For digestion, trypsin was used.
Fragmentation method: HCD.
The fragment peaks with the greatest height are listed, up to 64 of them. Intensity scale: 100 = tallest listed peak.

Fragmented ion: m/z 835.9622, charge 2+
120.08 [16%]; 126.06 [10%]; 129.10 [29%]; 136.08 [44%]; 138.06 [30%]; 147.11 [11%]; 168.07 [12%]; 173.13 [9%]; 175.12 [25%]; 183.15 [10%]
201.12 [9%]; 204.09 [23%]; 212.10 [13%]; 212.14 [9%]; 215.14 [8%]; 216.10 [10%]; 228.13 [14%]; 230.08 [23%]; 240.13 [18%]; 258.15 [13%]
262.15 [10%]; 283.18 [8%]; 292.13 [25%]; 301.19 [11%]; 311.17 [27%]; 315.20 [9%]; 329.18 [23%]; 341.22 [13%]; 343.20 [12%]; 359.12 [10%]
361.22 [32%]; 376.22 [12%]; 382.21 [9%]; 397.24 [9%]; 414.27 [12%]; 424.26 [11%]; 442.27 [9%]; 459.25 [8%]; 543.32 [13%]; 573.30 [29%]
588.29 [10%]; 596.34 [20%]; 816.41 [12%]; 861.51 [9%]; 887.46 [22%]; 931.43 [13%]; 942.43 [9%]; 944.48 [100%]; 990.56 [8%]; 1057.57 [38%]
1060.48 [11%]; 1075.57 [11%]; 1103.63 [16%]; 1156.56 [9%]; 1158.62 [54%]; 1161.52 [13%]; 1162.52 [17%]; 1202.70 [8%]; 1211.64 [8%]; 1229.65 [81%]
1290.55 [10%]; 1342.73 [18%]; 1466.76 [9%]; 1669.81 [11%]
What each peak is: 175.12 is y1, 262.15 is y2, 361.22 is y3, 573.30 is y5, 887.46 is y8, 944.48 is y9, 1057.57 is y10, 1158.62 is y11, 1229.65 is y12, 1342.73 is y13, 258.15 is b3, 329.18 is b4, 442.27 is b5, 1211.64 is y12-H2O, 240.13 is b3-H2O, 311.17 is b4-H2O, 424.26 is b5-H2O, 596.34 is b7-H2O, 129.10 is a2, 301.19 is a4, 414.27 is a5, 215.14 is internal TI, 228.13 is internal NL, 343.20 is internal GTAI
Possible sequences:
1) VGTAIATIGSNLPDVSR (secure)
Modifications: none | Elemental formula: C71H123N21O25 | Monoisotopic mass: 1669.8999 Da | Cleavages seen: 11 of 16 | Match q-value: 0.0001 | Observed mass: 1669.910 Da